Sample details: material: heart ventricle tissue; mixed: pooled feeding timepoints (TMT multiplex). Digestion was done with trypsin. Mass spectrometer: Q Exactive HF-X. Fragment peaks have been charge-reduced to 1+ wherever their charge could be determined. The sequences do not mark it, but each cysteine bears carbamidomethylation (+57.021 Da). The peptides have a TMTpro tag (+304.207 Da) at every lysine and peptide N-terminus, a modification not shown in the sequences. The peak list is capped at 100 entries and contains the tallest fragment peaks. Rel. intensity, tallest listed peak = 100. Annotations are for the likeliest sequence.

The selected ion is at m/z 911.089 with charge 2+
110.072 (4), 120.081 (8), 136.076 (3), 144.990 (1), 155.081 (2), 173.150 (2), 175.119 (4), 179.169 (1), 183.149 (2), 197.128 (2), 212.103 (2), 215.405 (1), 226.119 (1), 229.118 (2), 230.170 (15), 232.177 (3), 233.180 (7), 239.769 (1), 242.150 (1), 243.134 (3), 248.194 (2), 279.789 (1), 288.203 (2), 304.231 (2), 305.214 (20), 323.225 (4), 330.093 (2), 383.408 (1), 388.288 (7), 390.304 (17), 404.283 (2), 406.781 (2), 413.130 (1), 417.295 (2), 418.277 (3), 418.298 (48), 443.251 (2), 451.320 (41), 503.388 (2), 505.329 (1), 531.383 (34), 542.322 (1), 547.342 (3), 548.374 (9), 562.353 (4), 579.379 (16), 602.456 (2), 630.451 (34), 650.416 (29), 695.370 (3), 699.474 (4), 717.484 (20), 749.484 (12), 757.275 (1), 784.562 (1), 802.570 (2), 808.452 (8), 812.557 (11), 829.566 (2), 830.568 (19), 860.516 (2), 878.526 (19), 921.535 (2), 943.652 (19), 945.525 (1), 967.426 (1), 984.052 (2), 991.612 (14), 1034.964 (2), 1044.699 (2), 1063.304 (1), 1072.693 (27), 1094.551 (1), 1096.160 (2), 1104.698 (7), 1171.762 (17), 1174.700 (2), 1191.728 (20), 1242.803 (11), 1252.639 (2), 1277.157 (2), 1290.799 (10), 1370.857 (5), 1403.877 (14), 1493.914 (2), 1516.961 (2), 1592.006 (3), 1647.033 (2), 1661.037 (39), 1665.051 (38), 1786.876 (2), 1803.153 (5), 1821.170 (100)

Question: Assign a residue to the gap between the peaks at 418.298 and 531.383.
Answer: gap=113.085; residue=leucine or isoleucine (L/I); residue mass=113.084

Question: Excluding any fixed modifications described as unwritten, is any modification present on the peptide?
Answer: No, none.

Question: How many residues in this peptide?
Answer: Residue count: 11.

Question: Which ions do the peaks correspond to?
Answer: {"y1": 451.320, "y2": 579.379, "y3": 650.416, "y4": 749.484, "y5": 878.526, "y6": 991.612, "y7": 1104.698, "y8": 1191.728, "y9": 1290.799, "y10": 1403.877, "b1": 418.298, "b2": 531.383, "b3": 630.451, "b4": 717.484, "b5": 830.568, "b6": 943.652, "b7": 1072.693, "b8": 1171.762, "b9": 1242.803, "b10": 1370.857, "y2-NH3": 562.353, "y5-H2O": 860.516, "y8-NH3": 1174.700, "b4-H2O": 699.474, "b5-H2O": 812.557, "a1": 390.304, "a2": 503.388, "a3": 602.456, "a5": 802.570, "a7": 1044.699, "prec": 1821.170, "internal EV": 229.118, "internal IE": 243.134, "internal SLIE": 443.251, "whole tag": 305.214}

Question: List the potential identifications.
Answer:
- ILVSLIEVAQK - 99%

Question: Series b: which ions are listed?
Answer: b1, b2, b3, b4, b5, b6, b7, b8, b9 and b10.

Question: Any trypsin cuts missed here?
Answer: No.

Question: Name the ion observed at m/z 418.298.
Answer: Assignment for m/z 418.298: b1, i.e. the first residue (I), charge 1+.